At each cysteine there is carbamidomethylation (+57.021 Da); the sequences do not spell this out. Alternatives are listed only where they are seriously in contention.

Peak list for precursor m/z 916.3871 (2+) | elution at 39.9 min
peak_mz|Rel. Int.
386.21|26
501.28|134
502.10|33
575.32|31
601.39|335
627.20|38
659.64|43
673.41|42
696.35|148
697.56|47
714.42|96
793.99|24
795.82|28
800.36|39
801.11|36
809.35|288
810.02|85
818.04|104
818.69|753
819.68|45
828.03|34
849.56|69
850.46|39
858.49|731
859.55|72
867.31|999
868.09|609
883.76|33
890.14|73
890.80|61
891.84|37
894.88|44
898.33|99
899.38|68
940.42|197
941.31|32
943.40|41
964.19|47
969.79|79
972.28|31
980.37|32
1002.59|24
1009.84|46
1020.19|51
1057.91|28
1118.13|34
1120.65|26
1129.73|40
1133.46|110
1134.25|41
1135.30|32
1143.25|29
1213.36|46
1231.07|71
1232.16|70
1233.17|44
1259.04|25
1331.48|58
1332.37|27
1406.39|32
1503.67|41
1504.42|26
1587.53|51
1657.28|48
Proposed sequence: RATGDGS(+79.97)S(+79.97)PELPSLER [very strong, 99%]
Molecular formula: C68H116N22O33P2 | Theoretical neutral mass: 1830.7550 Da | Mass error: +2.5 ppm | Bonds covered: 6 of 15 | Stretches of unproven order: R1-T3, G6-S8, P9-E10, P12-R16
Fragment ions:
601.39: y5
714.42: y6 +L
940.42: y8 +PE
1331.48: y11 +GS(+79.97)S(+79.97)
1503.67: y13 +GD
386.21: b4
501.28: b5 +D
696.35: y6-H2O
1587.53: y14-NH3
627.20: b7-H3PO4
972.28: b9-NH3
1020.19: b10-H3PO4
1133.46: b11-H3PO4
1213.36: b11-H2O
867.31: precursor-H3PO4^2
502.10: b5 13C
941.31: y8 13C
1332.37: y11 13C

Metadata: The sample was taken from Mus musculus. The sample: run type: fraction series; material: testis; extract: phosphopeptides, SCX-IMAC enrichment; fraction: 6. The digesting enzyme was trypsin. Acquisition: CID on LTQ Orbitrap. The fragment scans are low resolution (about ±0.5 m/z).